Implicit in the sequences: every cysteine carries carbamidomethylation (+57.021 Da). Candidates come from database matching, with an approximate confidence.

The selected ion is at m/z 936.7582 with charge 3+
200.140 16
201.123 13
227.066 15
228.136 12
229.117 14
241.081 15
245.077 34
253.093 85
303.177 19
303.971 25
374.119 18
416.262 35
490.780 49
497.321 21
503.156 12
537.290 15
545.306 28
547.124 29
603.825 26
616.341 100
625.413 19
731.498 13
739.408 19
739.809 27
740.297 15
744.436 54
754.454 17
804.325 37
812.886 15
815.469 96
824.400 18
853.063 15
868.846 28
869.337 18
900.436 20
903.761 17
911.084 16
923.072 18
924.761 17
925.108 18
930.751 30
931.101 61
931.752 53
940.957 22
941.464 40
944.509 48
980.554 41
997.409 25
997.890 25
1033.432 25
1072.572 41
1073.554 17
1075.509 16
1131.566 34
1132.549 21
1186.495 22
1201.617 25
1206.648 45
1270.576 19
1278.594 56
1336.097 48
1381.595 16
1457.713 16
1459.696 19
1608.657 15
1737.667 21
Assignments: 303.177: y2+ +QR | 416.262: y3+ +L | 545.306: y4+ +E | 616.341: y5+ +A | 744.436: y6+ +K | 815.469: y7+ +A | 944.509: y8+ +E | 1278.594: y20++ | 1336.097: y21++ +D | 253.093: b2+ +HD | 997.409: b15++ | 1073.554: y9-H2O+ | 1075.509: y17-H2O++ | 1132.549: y18-NH3++ | 930.751: parent-H2O+++
Proposed sequence: HDCDLLREQYEEEM[+15.9949]EAKAELQR
ID confidence: 90%
Modifications: oxidation on M14
Formula: C115H182N34O44S2
Precursor mass error: +1.3 ppm
Explained intensity: 36%
Backbone bonds with an ion: 9 of 21
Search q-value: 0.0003
From protein: Myosin-6 (Myh6, Q02566)
Protein positions: 1340-1361
Measured neutral mass: 2807.253 Da

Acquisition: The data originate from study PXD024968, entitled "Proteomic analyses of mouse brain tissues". Sample organism: Mus musculus. The digest was prepared with trypsin. The spectra come from Q Exactive HF, and fragmentation was by HCD.